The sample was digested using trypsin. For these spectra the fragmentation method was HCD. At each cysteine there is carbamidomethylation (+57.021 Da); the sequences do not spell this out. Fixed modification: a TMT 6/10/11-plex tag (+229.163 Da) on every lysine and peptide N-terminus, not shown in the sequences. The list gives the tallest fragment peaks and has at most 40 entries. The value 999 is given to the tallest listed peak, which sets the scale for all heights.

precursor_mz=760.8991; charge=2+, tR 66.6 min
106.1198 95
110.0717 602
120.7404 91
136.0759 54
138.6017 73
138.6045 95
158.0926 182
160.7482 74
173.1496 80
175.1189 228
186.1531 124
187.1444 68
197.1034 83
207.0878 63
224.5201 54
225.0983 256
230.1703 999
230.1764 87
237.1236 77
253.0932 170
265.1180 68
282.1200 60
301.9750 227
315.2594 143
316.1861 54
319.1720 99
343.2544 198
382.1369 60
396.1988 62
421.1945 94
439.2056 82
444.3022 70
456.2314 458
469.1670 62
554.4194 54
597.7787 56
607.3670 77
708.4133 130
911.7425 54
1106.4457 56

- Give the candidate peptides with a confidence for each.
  {"ITYTLEDHSGR": "secure"}

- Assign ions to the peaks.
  {"immonium H": 110.0717, "immonium Y": 136.0759, "y1-NH3": 158.0926, "y1": 175.1189, "int HS-CO": 197.1034, "int HS-H2O": 207.0878, "int HS": 225.0983, "tag ion": 230.1703, "int TY-CO": 237.1236, "int DH": 253.0932, "int TY": 265.1180, "int HSG": 282.1200, "a1": 315.2594, "y3": 319.1720, "b1": 343.2544, "int EDH": 382.1369, "y4-NH3": 439.2056, "b2": 444.3022, "y4": 456.2314, "int EDHS": 469.1670, "b3": 607.3670, "b4": 708.4133}

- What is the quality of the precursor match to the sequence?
  The calculated m/z is 760.8990, so the error is +0.2 ppm.

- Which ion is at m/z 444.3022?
  At m/z 444.3022: b2, corresponding to the first 2 residues (IT), charge 1+.

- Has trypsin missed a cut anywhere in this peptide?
  No.

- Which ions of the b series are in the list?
  b1, b2, b3 and b4.